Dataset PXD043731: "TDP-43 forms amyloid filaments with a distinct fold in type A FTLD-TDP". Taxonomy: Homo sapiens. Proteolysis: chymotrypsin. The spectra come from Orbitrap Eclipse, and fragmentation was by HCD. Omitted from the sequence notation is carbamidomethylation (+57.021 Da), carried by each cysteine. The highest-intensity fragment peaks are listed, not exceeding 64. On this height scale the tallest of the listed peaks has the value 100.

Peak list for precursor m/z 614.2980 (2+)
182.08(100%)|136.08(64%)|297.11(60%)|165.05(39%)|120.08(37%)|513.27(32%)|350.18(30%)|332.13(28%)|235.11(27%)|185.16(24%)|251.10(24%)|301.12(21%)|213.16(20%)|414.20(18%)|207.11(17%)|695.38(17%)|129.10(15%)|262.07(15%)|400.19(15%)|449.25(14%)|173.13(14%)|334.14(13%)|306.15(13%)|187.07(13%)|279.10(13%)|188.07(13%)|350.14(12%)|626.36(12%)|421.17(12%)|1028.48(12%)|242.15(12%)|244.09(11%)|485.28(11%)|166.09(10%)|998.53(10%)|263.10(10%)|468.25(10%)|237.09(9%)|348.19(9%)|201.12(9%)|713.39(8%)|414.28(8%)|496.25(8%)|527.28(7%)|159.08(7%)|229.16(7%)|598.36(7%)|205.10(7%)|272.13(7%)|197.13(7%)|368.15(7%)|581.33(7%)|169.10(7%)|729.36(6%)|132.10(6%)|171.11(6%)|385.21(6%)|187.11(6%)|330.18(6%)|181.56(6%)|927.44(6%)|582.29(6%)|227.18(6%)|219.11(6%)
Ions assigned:
y1	182.08
y2	297.11
y3	368.15
b2	213.16
b4	385.21
b5	513.27
b6	626.36
b7	713.39
y2-H2O	279.10
y3-H2O	350.14
b5-NH3	496.25
b7-H2O	695.38
a2	185.16
a5	485.28
a6	598.36
int AD-CO	159.08
int IS-CO	173.13
int AD	187.07
int IS	201.12
int SF-CO	207.11
int FA	219.11
int SF	235.11
int QI	242.15
int DQ	244.09
int VGD	272.13
int GDQ	301.12
int SFA	306.15
int ISF-H2O	330.18
int FAD	334.14
int ISF	348.19
int VGDQ	400.19
int GDQI	414.20
int SFAD	421.17
F immonium	120.08
Y immonium	136.08
Call: IVGDQISFADY
How sure: 0.99
Formula: C56H82N12O19 | Theoretical neutral mass: 1226.5819 Da | Explained intensity: 66% | Cleavages seen: 8 of 10 | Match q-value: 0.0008 | Source protein: Glutathione S-transferase P (GSTP1, P09211) | Residues: 144-154 | Taxon: Homo sapiens | Observed mass: 1226.581 Da | Residues the ladder does not order: I1-V2, G3-D4